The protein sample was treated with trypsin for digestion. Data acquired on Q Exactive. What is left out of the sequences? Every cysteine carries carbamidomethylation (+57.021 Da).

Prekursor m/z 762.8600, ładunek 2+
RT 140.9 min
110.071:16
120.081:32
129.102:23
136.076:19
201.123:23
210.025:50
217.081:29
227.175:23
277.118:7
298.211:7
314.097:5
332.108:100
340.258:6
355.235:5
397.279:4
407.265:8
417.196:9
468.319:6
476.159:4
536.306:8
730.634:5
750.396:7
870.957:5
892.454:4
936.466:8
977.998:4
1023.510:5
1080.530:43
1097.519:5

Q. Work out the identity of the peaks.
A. 407.27 -> y3 +FLK, 536.31 -> y4 +E, 750.40 -> y6 +DV, 1023.51 -> y8 +SW, 1080.53 -> y9 +G, 217.08 -> b2 +TD, 332.11 -> b3 +D, 129.10 -> y1-18, 314.10 -> b3-18, 277.12 -> int EF, 120.08 -> immonium F

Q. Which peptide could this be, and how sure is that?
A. TDDIGSWDVEFLK [0.99]

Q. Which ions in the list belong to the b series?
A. b2 and b3.

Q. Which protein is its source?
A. Skp1-related protein (skr-1, G5ECU1), residues 96 to 108.

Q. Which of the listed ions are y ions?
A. y3, y4, y6, y8 and y9.

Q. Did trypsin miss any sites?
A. None present.